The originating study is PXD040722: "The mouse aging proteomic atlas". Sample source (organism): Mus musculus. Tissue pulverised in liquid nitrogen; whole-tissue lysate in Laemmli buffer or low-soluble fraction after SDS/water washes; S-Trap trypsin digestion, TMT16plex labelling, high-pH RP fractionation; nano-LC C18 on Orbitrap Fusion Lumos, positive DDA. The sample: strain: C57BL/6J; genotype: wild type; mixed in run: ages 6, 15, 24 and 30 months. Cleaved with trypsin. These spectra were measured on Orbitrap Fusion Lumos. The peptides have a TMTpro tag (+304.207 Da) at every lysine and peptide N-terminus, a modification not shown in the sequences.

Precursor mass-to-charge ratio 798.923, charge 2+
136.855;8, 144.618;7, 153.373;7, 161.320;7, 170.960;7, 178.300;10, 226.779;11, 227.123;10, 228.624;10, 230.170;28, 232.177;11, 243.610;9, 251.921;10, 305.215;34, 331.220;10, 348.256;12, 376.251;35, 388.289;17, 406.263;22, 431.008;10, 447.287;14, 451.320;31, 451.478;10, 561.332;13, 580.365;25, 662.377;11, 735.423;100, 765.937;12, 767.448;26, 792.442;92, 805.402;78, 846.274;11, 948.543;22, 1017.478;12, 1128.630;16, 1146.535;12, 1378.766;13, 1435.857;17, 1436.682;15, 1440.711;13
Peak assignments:
| m/z | ion |
|---|---|
| 451.320 | y1 +K |
| 580.365 | y2 +E |
| 792.442 | y4 +PD |
| 376.251 | b1 +A |
| 447.287 | b2 +A |
| 561.332 | b3 +N |
| 805.402 | b5 +ED |
| 1017.478 | b7 +PD |
| 1146.535 | b8 +E |
| 348.256 | a1 |
| 305.215 | cleaved tag |
Plausible peptides:
1. AANEDPDEK (almost certain, 99%)
Mods: only the fixed ones
Intensity explained: 44%
Protein: Cyclic AMP-dependent transcription factor ATF-2 (Atf2, P16951)
Species: Mus musculus
Observed mass: 1595.831 Da
Residues the ladder does not order: E4-D5, P6-D7